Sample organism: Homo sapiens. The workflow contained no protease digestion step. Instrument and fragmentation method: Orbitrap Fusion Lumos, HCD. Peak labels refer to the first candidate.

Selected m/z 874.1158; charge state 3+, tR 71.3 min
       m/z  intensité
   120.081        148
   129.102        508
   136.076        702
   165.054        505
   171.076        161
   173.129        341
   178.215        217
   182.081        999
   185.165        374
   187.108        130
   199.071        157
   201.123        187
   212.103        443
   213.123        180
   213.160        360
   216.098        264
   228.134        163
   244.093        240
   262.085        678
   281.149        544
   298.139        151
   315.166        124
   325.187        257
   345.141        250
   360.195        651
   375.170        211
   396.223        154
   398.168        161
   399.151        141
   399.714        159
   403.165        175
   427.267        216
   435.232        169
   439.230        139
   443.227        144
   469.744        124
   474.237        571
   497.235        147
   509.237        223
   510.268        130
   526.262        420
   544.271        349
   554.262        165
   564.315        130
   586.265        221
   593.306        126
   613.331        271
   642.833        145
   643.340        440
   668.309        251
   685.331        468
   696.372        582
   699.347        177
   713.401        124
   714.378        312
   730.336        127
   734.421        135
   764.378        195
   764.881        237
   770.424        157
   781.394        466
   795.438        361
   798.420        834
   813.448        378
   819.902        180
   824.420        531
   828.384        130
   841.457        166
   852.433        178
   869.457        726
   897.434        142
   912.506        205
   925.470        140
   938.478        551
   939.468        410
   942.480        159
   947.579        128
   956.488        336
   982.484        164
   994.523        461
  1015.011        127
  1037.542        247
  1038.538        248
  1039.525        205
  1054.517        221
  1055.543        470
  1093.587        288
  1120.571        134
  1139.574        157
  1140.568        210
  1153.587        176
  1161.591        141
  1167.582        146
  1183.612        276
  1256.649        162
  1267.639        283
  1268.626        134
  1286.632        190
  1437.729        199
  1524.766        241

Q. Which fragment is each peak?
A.
  136.08 imm. Y
  173.13 int TV-CO
  182.08 y1
  185.17 a2
  187.11 int SV
  201.12 int TV
  212.10 int NP
  213.16 b2
  216.10 int TN
  228.13 int NI
  244.09 int NE
  262.09 int M[+15.9949]N
  281.15 y2
  315.17 int SVQ
  325.19 int PNI
  345.14 int TNE
  360.20 b3
  375.17 int LM[+15.9949]N
  396.22 int PNIA
  427.27 int GLKQ
  439.23 int NPNI
  443.23 int VQTN
  474.24 b4
  554.26 b5-NH3
  668.31 b6-NH3
  685.33 b6
  734.42 b7-CH4SO
  770.42 a7
  781.39 b7-NH3
  798.42 b7
  824.42 y7
  841.46 a8
  852.43 b8-NH3
  869.46 b8
  938.48 b9-H2O
  939.47 b9-NH3
  956.49 b9
  994.52 y9
  1037.54 b10-H2O
  1038.54 b10-NH3
  1093.59 y10
  1161.59 b22-H2O++
  1183.61 b11
  1267.64 b12-NH3
  1437.73 y13

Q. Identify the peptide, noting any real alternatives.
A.
1. VLM[+15.9949]NPNIASVQTNEVGLKQADTVY [almost certain, 99%]

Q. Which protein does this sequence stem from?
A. Carbamoyl-phosphate synthase [ammonia], mitochondrial (CPS1, P31327), residues 460 to 483.